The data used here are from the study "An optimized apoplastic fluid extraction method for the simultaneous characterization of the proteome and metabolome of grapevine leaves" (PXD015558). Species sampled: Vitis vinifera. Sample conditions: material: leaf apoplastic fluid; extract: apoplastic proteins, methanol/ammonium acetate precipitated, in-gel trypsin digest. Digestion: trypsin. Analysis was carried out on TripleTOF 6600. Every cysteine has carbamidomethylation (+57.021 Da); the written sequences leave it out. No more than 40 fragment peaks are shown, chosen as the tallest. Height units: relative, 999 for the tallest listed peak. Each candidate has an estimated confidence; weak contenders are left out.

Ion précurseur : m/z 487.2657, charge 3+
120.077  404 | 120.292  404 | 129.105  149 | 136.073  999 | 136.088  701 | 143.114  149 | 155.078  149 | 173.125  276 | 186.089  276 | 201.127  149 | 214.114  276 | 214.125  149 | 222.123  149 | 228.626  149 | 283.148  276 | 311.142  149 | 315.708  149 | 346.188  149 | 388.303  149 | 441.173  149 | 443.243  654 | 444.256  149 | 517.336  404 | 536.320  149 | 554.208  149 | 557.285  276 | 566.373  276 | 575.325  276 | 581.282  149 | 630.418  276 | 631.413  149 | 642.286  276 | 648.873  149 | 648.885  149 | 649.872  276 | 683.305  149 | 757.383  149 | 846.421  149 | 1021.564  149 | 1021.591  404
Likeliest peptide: YFQDYLIELKK (very strong, 99%)
Modifications: none
Formula: C71H106N14O19
Calculated mass: 1458.7759 Da
Precursor error: -0.4 ppm
Residues the ladder does not order: Y5-L6, L9-K11
Peak annotations: 129.105: y1-H2O | 136.073: immonium Y | 283.148: a2 | 311.142: b2 | 315.708: y5^2 | 388.303: y3 | 517.336: y4 | 554.208: b4 | 575.325: y9^2 | 630.418: y5 | 631.413: y5 M+1 | 648.873: y10^2 | 1021.591: y8